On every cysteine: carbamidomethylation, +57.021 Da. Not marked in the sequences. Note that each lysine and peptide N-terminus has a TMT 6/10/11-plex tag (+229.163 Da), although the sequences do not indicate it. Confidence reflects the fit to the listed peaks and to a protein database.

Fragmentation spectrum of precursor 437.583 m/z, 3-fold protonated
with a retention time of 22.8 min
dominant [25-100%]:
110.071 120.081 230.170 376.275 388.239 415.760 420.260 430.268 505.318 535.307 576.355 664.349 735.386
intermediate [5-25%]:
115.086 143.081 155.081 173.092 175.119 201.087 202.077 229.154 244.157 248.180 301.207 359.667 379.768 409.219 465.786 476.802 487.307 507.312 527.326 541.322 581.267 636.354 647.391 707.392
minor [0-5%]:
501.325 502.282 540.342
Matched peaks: y_1 376.275; y_2 505.318; y_3 576.355; y_4 647.391; b_1 301.207; b_2 388.239; b_3 535.307; b_4 664.349; b_5 735.386; y_2-H2O 487.307; y_2-H2O++ 244.157; a_3 507.312; a_4 636.354; a_5 707.392; AA-CO internal 115.086; AA internal 143.081; EA-CO internal 173.092; EA internal 201.087; immonium F 120.081; cleaved tag 230.170
Peptide: ASFEAAEK (prob. 99%)
Mods: only the fixed ones
Calculated monoisotopic mass: 1309.7284 Da
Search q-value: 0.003
Protein: Aldo/keto reductase (EG352_03815, A0AAD1DXV6)
Position in protein: 164-171
Observed mass: 1309.727 Da
Cleavage: one end was not made by the enzyme
Residues the ladder does not order: none

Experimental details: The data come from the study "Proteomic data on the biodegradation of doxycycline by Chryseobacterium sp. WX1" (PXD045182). The sample was taken from Chryseobacterium sp. P567. The sample: strain: WX1; material: cells; time: 24 h; medium: doxycycline degradation medium. The digestion used trypsin. Run on Orbitrap Exploris 480, fragmented with HCD.